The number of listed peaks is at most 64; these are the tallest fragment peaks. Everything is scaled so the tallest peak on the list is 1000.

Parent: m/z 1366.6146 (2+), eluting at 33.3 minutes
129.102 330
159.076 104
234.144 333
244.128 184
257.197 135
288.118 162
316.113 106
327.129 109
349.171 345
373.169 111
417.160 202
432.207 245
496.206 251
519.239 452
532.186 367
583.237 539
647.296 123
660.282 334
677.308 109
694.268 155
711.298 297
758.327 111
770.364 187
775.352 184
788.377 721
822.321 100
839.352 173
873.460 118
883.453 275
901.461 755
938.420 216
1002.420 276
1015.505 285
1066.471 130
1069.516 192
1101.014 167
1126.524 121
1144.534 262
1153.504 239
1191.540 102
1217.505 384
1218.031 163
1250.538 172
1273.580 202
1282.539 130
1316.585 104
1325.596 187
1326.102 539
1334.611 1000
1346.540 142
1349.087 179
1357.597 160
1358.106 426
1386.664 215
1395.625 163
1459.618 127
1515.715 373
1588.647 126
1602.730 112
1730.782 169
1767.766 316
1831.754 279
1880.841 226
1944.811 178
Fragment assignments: 234.144: y2 +SK, 349.171: y3 +D, 496.206: y4 +M[Oxidation], 583.237: y5 +S, 711.298: y6 +Q, 839.352: y7 +Q, 1002.420: y8 +Y, 1217.505: y10 +SQ, 1346.540: y11 +E, 1459.618: y12 +L, 1831.754: y15 +NEE, 1101.014: y18^2+ +KKI, 159.076: b2 +TG, 288.118: b3 +E, 417.160: b4 +E, 532.186: b5 +D, 660.282: b6 +K, 788.377: b7 +K, 901.461: b8 +I, 1015.505: b9 +N, 1144.534: b10 +E, 1273.580: b11 +E, 1386.664: b12 +L, 1515.715: b13 +E, 1602.730: b14 +S, 1730.782: b15 +Q, 129.102: y1-H2O, 432.207: y4-CH4SO, 519.239: y5-CH4SO, 647.296: y6-CH4SO, 694.268: y6-NH3, 775.352: y7-CH4SO, 822.321: y7-NH3, 1066.471: y9-CH4SO, 1153.504: y10-CH4SO, 1395.625: y12-CH4SO, 1767.766: y15-CH4SO, 1880.841: y16-CH4SO, 770.364: b7-H2O, 883.453: b8-H2O, 1126.524: b10-H2O, 938.420: b16-H2O^2+, 873.460: a8, 1334.611: p-CH4SO^2+, 1357.597: p-H2O^2+, 1358.106: p-NH3^2+, 244.128: DK internal, 257.197: KK internal, 316.113: GEE internal, 373.169: EDK internal
Ranked matches: {"TGEEDKKINEELESQYQQSM[Oxidation]DSK": "confident, 99%"}
Calculated monoisotopic mass: 2731.2130 Da | Bonds covered: 20 of 22 | Protein match: Small acidic protein (SMAP, O00193) | Residues: 69-91 | Organism: Homo sapiens | Stretches of unproven order: T1-G2, S22-K23

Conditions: Sample organism: Homo sapiens. Sample details: clinical group: histologically normal; time: fetal; material: testis; extract: basic reversed-phase peptide fractionation; method: basic reversed-phase fractionation, LTQ Orbitrap Elite; fraction: 06. Enzyme used for proteolysis: trypsin. Fragmented using HCD.